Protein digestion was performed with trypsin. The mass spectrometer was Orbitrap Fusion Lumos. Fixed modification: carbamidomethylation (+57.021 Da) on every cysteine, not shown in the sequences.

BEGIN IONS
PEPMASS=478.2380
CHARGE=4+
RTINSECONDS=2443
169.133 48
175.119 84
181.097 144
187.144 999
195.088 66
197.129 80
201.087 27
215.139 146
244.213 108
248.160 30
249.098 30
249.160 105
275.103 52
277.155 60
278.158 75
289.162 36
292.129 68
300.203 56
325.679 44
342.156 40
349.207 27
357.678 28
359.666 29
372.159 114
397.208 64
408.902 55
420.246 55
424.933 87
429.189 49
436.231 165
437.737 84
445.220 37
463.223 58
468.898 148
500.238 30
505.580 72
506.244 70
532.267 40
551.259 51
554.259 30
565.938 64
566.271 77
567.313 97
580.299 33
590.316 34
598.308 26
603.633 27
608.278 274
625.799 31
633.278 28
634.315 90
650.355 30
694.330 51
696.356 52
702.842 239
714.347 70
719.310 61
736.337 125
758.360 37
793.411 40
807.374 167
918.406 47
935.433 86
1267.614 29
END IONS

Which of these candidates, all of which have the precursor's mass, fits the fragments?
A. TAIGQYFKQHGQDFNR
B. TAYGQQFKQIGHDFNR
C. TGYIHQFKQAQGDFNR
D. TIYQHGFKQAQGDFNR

D
Looking at matched b and y ions, we get 7 for A, 5 for B, 10 for C and 16 for D.

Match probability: 99%
Annotation: y1 175.12 | y2 289.16 | y3 436.23 | y4 551.26 | y5 608.28 | y6 736.34 | y7 807.37 | y8 935.43 | y9++ 532.27 | y11 1267.61 | y11++ 634.32 | y12++ 702.84 | y12+++ 468.90 | y14+++ 565.94 | y15+++ 603.63 | b2 215.14 | y6-NH3 719.31 | y6-H2O++ 359.67 | y8-NH3 918.41 | y11-NH3++ 625.80 | y12-NH3++ 694.33 | y13-NH3++ 758.36 | b2-H2O 197.13 | a2 187.14 | internal HG 195.09 | internal IY-CO 249.16 | internal IY 277.16 | internal YQ 292.13 | internal HGF 342.16 | internal YQH 429.19 | y14+++ isotope 566.27